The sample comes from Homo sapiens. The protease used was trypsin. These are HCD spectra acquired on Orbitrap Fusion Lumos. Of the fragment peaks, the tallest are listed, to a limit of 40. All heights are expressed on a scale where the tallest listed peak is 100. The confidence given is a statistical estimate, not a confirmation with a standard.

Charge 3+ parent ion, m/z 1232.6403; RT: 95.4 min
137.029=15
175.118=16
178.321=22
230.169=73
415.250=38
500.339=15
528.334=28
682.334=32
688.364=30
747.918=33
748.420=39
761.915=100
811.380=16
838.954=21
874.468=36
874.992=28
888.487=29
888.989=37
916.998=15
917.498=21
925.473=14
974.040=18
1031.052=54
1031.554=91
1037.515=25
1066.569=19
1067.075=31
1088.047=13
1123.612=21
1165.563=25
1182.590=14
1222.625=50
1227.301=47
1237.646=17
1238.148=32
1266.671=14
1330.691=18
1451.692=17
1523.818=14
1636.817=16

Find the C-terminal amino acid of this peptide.
Arginine, written R.

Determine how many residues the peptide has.
Length: 28 residues.

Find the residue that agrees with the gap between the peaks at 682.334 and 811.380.
The residue matching the gap of 129.046 is glutamate (E), residue mass 129.043.

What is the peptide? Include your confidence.
[TMT6plex]-GQIC[Carbamidomethyl]WYQK[TMT6plex]PGVGLDAINDANLLEAC[Carbamidomethyl]IYR
Posterior probability: 99%
Other possibilities: none

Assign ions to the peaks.
175.118 = y1; 230.169 = cleaved tag; 415.250 = b2; 500.339 = a3; 528.334 = b3; 682.334 = y5; 688.364 = b4; 761.915 = b8^2; 811.380 = y6; 838.954 = b10^2; 888.487 = b11^2; 888.989 = b11^2 13C; 916.998 = b12^2; 917.498 = b12^2 13C; 1031.052 = b14^2; 1031.554 = b14^2 13C; 1037.515 = b6; 1066.569 = b15^2; 1067.075 = b15^2 13C; 1165.563 = b7; 1222.625 = y10; 1237.646 = b18^2; 1238.148 = b18^2 13C; 1451.692 = y12

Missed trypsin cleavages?
Missed cleavages: none.